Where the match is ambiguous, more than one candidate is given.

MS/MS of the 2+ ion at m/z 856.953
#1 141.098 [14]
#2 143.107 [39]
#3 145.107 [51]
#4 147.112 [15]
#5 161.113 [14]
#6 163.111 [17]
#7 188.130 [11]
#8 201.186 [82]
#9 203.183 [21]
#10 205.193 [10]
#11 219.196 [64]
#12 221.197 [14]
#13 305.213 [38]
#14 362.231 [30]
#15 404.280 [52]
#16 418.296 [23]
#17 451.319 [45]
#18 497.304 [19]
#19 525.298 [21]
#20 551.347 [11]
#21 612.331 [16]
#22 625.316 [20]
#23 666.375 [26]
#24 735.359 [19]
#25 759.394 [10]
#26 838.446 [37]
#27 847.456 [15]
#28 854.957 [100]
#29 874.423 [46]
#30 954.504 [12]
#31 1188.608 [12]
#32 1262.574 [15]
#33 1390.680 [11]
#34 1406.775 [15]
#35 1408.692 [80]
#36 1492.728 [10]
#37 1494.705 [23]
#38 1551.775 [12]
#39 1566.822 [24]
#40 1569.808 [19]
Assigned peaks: 305.213: whole tag, 362.231: b1, 451.319: y1, 497.304: a2, 525.298: b2, 612.331: b3, 759.394: b4, 874.423: b5, 954.504: y6, 1188.608: y8, 1262.574: b9
Interpretation: [iTRAQ8plex]-GYSFN[Deamidated]TSAEK[iTRAQ8plex] (prob. 0.99)
Modifications: an iTRAQ 8-plex tag on the N-terminus, deamidation on N5 and an iTRAQ 8-plex tag on K10
Calculated mass: 1711.8878 Da
Intensity explained: 24%
Bonds covered: 6 of 9
Precursor neutral mass: 1711.891 Da

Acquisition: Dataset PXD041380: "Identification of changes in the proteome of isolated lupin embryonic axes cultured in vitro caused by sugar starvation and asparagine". The study's record names Lupinus albus and Lupinus mutabilis. The study asks how sugar starvation and asparagine feeding change the proteome of lupin embryonic axes, with a focus on lipid breakdown, peroxisomes and autophagy. Embryonic axes of white lupin and Andean lupin were isolated from imbibed seeds and cultured for 96 h in the dark on Heller medium with or without 60 mM sucrose, each with or without 35 mM asparagine. Proteins were compared by multiplexed iTRAQ labelling in three independent experiments. Digestion: trypsin. What were the spectra measured on? Q Exactive.